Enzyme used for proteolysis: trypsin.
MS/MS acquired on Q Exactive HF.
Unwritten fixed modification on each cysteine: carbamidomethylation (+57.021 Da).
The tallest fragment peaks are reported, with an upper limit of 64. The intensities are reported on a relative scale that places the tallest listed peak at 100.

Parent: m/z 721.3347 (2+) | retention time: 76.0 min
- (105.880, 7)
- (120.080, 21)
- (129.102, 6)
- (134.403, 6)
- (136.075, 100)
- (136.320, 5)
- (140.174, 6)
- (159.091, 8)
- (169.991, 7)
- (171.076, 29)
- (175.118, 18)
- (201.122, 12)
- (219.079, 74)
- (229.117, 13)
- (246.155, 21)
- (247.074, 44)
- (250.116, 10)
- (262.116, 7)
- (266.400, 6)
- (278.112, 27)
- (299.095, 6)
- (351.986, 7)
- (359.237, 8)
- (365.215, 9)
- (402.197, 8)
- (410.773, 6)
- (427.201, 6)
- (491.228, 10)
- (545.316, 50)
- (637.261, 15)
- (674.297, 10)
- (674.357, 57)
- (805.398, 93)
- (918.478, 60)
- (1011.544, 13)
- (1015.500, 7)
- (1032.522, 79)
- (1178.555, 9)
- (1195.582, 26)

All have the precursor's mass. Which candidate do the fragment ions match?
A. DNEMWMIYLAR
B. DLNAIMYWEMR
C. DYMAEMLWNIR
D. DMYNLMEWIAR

D. Matched b and y ions per candidate: 3 for A, 2 for B, 2 for C and 11 for D.

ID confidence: 99%
Matched peaks: imm Y at 136.075, imm W at 159.091, y1+ at 175.118, a2+ at 219.079, y2+ at 246.155, b2+ at 247.074, int YN-CO at 250.116, int YN at 278.112, y3+ at 359.237, y4+ at 545.316, b5+ at 637.261, y5+ at 674.357, y6+ at 805.398, y7+ at 918.478, y8-NH3+ at 1015.500, y8+ at 1032.522, y9-NH3+ at 1178.555, y9+ at 1195.582